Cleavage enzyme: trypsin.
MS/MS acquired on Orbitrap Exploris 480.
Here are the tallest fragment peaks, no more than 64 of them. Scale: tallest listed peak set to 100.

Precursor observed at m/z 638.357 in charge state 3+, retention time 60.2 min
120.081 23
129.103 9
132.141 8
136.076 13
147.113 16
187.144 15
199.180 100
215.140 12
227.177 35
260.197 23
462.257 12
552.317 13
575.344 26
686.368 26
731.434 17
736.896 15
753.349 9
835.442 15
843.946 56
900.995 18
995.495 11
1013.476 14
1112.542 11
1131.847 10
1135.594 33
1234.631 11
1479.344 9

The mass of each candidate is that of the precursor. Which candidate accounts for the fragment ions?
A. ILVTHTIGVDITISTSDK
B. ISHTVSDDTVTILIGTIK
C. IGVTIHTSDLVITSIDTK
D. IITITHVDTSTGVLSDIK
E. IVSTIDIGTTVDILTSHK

Which one? D, IITITHVDTSTGVLSDIK. Tally of matched b and y ions: 4 for A, 2 for B, 1 for C, 11 for D and 1 for E.

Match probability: 0.99
Explained peaks: y1-H2O 129.10, y1 147.11, int(IT-CO) 187.14, a2 199.18, int(IT) 215.14, b2 227.18, y2 260.20, y4 462.26, y5 575.34, y13++ 686.37, y7 731.43, y14++ 736.90, y16-NH3++ 835.44, y16++ 843.95, y11 1135.59, y12 1234.63